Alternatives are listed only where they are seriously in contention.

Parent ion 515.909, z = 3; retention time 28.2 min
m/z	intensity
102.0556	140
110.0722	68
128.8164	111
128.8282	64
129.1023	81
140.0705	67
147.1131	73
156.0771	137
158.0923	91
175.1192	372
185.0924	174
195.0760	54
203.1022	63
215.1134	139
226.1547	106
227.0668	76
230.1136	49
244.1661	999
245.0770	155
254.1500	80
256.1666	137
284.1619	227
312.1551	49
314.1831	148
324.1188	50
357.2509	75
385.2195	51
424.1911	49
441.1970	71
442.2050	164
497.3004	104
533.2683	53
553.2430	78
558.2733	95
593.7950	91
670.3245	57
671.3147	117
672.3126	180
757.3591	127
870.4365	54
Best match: ETEASGTLSHTQER
Certainty: 99%
Modified residues: none
Calculated monoisotopic mass: 1544.7067 Da
Bond coverage: 7 of 13
Organism: Gallus gallus
Neutral mass: 1544.705 Da
Stretches of unproven order: E1-E3, S5-T7, T11-E13
Peak assignments:
102.0556	a1
110.0722	H immonium
158.0923	y1-NH3
175.1192	y1
203.1022	a2
533.2683	y4
558.2733	y10++
593.7950	y11++
670.3245	y5
757.3591	y6
870.4365	y7

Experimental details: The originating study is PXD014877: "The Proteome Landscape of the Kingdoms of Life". Sample details: organism: Gallus gallus; fraction: high-pH fraction 7. Proteins were digested with trypsin. The spectra come from Q Exactive, and fragmentation was by HCD.